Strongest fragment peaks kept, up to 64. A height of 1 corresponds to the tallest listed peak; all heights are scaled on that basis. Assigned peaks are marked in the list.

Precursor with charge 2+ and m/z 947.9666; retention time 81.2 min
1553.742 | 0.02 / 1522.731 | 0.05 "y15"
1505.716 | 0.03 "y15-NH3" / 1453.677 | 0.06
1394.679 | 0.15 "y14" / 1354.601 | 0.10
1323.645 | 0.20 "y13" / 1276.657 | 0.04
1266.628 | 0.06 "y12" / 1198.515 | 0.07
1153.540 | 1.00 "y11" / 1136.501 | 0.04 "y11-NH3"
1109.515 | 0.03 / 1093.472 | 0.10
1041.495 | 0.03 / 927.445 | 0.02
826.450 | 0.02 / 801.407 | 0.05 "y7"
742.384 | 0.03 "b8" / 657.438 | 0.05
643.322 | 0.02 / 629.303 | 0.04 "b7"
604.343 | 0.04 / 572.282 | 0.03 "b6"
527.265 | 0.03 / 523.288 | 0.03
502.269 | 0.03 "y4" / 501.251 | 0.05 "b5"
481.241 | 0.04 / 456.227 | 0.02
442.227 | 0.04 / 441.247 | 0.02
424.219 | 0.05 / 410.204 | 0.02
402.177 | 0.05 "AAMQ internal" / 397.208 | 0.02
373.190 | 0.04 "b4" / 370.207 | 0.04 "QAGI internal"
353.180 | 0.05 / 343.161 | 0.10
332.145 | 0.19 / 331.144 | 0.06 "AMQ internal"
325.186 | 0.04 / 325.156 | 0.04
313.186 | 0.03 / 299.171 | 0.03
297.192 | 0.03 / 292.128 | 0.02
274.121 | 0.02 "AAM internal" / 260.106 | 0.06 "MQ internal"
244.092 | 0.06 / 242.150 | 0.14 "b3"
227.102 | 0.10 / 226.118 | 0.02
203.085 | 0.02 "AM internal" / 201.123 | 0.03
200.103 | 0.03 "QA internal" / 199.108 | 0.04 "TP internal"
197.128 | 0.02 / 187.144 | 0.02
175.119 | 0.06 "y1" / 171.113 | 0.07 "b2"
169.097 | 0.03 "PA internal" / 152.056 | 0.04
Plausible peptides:
  VAAMQAGIPN[Ammonia-loss]GTPAMNVNR 70%
  something else 30%
Measured neutral mass: 1893.919 Da

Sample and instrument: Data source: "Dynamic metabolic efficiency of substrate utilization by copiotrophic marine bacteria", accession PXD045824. Species in the dataset: Alteromonas macleodii and Ruegeria pomeroyi DSS-3. The sample: strain: DSS-3; material: cells; medium: glucose + acetate. Proteins were cut into peptides with trypsin. The mass spectrometer used for acquisition was Orbitrap Fusion.